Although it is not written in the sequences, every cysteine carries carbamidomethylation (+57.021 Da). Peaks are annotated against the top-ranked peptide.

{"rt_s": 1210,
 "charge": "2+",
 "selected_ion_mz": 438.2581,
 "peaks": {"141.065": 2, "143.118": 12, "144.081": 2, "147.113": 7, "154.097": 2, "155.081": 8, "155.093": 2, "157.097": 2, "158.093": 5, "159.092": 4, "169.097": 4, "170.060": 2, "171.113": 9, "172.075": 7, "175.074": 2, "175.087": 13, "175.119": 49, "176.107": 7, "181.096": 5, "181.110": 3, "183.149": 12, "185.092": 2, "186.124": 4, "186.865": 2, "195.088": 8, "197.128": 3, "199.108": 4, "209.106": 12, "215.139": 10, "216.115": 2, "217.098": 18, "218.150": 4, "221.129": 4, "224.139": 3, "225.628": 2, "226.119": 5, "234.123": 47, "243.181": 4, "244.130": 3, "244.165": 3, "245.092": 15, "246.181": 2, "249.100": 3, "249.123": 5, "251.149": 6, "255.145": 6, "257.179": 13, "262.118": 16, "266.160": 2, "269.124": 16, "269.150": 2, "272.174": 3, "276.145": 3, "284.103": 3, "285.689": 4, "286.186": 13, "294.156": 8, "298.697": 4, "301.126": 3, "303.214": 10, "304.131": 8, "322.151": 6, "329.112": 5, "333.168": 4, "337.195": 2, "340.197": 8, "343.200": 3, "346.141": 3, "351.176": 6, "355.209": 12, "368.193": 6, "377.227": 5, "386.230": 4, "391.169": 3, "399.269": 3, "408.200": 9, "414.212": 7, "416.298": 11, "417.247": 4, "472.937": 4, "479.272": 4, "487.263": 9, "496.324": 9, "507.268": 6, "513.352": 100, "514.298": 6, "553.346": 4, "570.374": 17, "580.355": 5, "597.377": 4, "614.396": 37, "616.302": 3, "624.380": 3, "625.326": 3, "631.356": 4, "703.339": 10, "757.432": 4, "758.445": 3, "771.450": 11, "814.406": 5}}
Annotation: y1 175.119 | y2 303.214 | y3 416.298 | y4 513.352 | y4^2 257.179 | y5 614.396 | b2 262.118 | y1-NH3 158.093 | y2-NH3 286.186 | y3-NH3 399.269 | y4-NH3 496.324 | y5-NH3 597.377 | y5-H2O^2 298.697 | b2-NH3 245.092 | b3-NH3 346.141 | a2 234.123 | int(TP-CO) 171.113 | int(TP-H2O) 181.096 | int(TP) 199.108 | int(FT-CO) 221.129 | int(FT) 249.123
Peptide call: NFTPIKR (near certain, 98%)
Mods: none
Chemical formula: C40H66N12O10
Theoretical neutral mass: 874.5025 Da
Mass error: -1.0 ppm
Intensity explained: 46%
Backbone bonds with an ion: 5 of 6
Protein match: Peptide transporter ptr2 (MMYC01_208102, A0A175VZL0)
Location: 432-438
Species: Madurella mycetomatis
Observed mass: 874.502 Da
Termini: one end was not made by the enzyme
Stretches of unproven order: N1-F2

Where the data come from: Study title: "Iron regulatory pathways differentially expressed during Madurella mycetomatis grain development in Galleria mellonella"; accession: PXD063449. The sample comes from Madurella mycetomatis. Sample conditions: strain: MM55; material: mycelia; treatment: iron limitation; time: 7 days; medium: iron-deplete yeast nitrogen base with glucose and glutamine, pH 6.5; extract: SDS lysate, FASP tryptic digest. The proteins were cleaved with trypsin. MS/MS on Q Exactive, fragmentation by HCD.